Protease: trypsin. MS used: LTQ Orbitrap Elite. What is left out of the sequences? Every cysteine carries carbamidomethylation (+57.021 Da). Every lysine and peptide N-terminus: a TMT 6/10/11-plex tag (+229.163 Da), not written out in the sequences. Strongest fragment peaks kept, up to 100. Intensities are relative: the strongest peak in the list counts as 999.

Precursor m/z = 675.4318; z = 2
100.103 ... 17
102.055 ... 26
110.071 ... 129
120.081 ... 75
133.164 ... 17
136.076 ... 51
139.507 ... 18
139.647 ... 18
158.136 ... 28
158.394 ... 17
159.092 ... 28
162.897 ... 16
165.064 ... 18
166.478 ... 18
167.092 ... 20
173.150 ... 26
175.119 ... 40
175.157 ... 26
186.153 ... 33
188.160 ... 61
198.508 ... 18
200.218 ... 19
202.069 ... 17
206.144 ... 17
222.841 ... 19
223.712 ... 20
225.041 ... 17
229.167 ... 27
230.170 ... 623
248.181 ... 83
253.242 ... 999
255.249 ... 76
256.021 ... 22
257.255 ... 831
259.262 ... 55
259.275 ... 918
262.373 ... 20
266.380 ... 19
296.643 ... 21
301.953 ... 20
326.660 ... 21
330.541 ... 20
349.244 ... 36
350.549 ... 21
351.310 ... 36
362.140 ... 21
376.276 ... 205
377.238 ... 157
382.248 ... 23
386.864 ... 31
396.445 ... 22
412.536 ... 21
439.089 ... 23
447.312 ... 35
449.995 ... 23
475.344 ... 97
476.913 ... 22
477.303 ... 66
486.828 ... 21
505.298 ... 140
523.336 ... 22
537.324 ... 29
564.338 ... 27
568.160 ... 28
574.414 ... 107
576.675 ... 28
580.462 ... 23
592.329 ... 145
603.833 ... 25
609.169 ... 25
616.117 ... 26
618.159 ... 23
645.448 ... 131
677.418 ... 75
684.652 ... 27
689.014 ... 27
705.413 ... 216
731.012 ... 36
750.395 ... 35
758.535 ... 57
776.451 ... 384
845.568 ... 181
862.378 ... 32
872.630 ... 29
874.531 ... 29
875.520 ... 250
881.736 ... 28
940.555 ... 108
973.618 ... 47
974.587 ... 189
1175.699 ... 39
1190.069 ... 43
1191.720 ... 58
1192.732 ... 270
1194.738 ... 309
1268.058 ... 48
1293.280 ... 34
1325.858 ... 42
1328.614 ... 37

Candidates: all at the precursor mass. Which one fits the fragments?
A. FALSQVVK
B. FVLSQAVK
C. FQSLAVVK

Option: C; peptide: FQSLAVVK. Matching the b and y ions to the spectrum gives 8 for A, 6 for B and 14 for C.

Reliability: 99%
Peak identities: tag ion at 230.170; b5 at 776.451; b6 at 875.520; b4 at 705.413; y1 at 376.276; b7 at 974.587; y6 at 845.568; b1 at 377.238; b3 at 592.329; b2 at 505.298; y4 at 645.448; y3 at 574.414; y2 at 475.344; imm(F) at 120.081; a4 at 677.418; a2 at 477.303; y5 at 758.535; y7 at 973.618; a1 at 349.244; a3 at 564.338